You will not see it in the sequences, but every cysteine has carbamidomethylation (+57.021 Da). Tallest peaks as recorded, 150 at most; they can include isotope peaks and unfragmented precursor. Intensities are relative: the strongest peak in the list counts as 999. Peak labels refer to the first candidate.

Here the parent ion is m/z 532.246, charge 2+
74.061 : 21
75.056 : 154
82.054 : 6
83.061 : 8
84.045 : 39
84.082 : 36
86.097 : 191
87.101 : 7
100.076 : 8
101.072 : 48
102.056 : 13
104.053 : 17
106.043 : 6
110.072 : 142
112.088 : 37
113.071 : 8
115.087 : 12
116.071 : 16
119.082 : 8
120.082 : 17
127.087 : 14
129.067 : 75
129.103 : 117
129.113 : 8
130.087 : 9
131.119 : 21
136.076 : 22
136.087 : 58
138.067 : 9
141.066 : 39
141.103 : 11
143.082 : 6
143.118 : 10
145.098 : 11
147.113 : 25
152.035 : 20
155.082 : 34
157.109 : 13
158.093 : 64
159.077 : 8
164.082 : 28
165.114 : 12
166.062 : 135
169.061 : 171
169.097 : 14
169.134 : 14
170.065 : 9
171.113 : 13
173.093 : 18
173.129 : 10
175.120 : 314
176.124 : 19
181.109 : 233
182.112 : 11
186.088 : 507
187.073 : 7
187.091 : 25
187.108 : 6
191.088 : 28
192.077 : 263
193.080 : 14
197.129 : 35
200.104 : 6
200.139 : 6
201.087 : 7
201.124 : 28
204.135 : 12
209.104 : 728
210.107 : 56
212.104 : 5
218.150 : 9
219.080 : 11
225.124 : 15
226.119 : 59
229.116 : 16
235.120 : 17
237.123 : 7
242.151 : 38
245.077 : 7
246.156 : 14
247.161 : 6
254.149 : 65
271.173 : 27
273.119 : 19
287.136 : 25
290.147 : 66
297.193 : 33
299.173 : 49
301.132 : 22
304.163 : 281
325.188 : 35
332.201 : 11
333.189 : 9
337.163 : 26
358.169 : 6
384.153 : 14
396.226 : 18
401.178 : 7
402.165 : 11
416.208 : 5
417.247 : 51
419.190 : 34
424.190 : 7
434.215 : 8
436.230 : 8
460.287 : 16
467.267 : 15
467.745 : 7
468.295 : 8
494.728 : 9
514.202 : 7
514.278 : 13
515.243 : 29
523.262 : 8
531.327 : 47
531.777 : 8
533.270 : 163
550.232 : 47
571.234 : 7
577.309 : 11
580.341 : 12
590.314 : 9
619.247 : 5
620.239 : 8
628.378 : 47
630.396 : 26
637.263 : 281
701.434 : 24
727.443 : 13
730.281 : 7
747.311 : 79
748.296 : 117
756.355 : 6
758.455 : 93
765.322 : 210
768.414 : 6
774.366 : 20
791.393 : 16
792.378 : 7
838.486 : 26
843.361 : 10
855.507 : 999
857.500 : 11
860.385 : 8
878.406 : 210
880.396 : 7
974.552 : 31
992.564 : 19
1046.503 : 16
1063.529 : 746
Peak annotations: 175.120 y1, 290.147 y2, 419.190 y3, 550.232 y4, 637.263 y5, 765.322 y6, 878.406 y7, 186.088 b2, 299.173 b3, 157.109 y1-H2O, 273.119 y2-NH3, 401.178 y3-H2O, 402.165 y3-NH3, 619.247 y5-H2O, 620.239 y5-NH3, 747.311 y6-H2O, 748.296 y6-NH3, 494.728 y8-H2O++, 169.061 b2-NH3, 158.093 a2, 84.045 E-H2O immonium, 86.097 L/I immonium, 101.072 Q immonium, 102.056 E immonium, 104.053 M immonium, 112.088 R-NH3 immonium, 129.113 R immonium, 87.101 L/I immonium isotope, 170.065 b2-NH3 isotope, 176.124 y1 isotope, 187.091 b2 isotope
Possible identities:
- GQIQSMEDR: very strong
Elemental formula: C41H70N14O17S
Calculated monoisotopic mass: 1062.4764 Da
Explained intensity: 31%
Backbone bonds with an ion: 7 of 8
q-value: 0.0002
Protein match: Elongation factor G (fusA1, A0ABY3Z3I9)
Organism: Streptomyces rimosus
Precursor neutral mass: 1062.477 Da

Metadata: Biological source: Streptomyces rimosus subsp. rimosus. Recorded for this sample: material: cells. enzyme=trypsin. Instrument = Q Exactive HF. Multiply charged fragments may be listed at their singly charged m/z, since the data were charge-deconvoluted.